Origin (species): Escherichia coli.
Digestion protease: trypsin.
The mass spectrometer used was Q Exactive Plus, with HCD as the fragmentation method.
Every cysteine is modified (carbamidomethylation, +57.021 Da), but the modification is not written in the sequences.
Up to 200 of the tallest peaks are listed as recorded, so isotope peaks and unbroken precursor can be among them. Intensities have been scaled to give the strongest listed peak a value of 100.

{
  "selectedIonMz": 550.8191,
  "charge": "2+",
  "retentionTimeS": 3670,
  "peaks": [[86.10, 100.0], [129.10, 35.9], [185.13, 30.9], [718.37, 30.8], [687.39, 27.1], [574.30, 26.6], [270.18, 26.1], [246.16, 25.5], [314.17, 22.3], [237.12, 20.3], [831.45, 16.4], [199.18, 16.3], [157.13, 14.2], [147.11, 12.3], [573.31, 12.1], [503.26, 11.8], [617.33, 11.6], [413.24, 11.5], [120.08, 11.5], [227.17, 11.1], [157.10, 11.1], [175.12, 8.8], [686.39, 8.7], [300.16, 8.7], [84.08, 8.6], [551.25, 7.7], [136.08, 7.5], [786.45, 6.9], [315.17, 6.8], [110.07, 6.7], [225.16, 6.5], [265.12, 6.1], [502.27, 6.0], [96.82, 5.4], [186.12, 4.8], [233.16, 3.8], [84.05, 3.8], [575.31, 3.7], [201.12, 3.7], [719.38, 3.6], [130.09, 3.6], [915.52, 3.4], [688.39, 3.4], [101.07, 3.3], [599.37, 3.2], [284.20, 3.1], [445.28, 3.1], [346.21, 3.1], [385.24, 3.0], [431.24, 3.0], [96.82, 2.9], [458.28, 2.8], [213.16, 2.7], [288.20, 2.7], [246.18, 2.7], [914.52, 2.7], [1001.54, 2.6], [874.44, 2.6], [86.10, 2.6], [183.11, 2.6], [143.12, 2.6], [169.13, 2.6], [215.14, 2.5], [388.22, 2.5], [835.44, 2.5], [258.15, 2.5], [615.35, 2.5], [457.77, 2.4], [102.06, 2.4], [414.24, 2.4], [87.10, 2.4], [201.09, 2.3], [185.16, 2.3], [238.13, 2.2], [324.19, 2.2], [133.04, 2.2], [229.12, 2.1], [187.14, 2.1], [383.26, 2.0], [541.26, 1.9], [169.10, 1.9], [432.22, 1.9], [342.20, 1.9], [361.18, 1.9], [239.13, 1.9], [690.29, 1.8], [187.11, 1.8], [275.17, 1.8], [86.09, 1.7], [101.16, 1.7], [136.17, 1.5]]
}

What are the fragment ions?
147.11: y1 +K | 275.17: y2 +Q | 346.21: y3 +A | 445.28: y4 +V | 617.33: y6 +GD | 718.37: y7 +T | 831.45: y8 +L | 157.10: b2 +VG | 270.18: b3 +L | 383.26: b4 +L | 130.09: y1-NH3 | 258.15: y2-NH3 | 300.16: y6-H2O++ | 129.10: a2 | 284.20: int GLL | 385.24: int GLLT | 84.05: immonium Q-NH3 | 84.08: immonium K-NH3 | 86.10: immonium L/I | 101.07: immonium Q | 87.10: immonium L/I iso1 | 719.38: y7 iso1

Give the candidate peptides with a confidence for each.
1. VGLLTGDVAQK - 99%

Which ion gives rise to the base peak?
The peak at m/z 86.10 belongs to immonium L/I, i.e. the immonium ion of leucine or isoleucine.

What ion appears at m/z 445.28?
It is y4 at m/z 445.28: the last 4 residues (VAQK), charge 1+.

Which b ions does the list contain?
b2, b3 and b4.

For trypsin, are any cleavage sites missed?
There are none.